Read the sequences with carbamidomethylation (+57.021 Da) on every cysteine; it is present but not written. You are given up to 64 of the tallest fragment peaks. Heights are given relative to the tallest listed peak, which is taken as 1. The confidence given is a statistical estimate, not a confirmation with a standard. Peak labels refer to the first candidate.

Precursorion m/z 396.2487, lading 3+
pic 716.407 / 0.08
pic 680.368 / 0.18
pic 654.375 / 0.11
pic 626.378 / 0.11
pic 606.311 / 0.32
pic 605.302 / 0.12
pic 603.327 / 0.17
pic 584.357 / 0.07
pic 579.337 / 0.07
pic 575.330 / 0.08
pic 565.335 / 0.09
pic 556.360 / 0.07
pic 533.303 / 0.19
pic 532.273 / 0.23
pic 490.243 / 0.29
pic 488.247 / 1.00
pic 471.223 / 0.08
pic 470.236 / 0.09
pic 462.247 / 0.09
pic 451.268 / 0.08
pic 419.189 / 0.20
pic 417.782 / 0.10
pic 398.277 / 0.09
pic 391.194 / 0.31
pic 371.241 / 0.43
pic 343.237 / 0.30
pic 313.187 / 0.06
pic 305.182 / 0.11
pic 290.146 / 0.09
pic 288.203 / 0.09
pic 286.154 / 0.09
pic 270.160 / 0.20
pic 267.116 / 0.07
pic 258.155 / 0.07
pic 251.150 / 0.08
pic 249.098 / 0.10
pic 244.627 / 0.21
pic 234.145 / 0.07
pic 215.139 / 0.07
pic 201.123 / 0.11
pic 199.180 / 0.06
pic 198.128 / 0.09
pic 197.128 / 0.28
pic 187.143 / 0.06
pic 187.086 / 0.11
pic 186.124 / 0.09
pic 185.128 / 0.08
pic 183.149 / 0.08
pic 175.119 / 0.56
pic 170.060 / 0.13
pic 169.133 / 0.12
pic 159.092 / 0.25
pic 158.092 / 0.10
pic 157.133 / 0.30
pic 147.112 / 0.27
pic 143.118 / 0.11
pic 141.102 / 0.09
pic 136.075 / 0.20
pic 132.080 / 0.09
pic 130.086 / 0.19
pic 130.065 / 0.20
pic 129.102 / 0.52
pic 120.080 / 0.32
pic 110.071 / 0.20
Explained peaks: 147.112 = y1 +K, 343.237 = y3 +PV, 417.782 = y7(2+), 490.243 = b4, 603.327 = b5 +L, 716.407 = b6 +L, 129.102 = y1-H2O, 130.086 = y1-NH3, 197.128 = a2, 462.247 = a4, 575.330 = a5, 110.071 = imm H
ID: [-17.0265]-QLQHLLKPVK, 0.99
Monoisotopic mass: 1185.7234 Da | Intensity explained: 24% | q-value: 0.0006 | Protein: Inositol 1,4,5-trisphosphate-gated calcium channel ITPR3 (ITPR3, Q14573) | Residues: 2066-2075 | Organism: Homo sapiens | Neutral mass: 1185.724 Da

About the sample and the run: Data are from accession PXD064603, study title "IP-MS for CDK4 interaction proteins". The sample originates from Homo sapiens. Flag immunoprecipitation-mass spectrometry was used to find proteins that interact with CDK4, seeking deubiquitinases that control CDK4 stability. HEK-293T cells were transfected with Flag-tagged CDK4 or an empty Flag vector and the anti-Flag pull-downs were compared. Recorded for this sample: strain: HEK-293T; material: cells; genotype: Flag empty vector; treatment: anti-Flag immunoprecipitation; time: 48 h after transfection; extract: Flag M2-agarose pull-down, SDS-PAGE. Peptides were produced with trypsin as the protease. MS/MS on Orbitrap Fusion Lumos, fragmentation by HCD.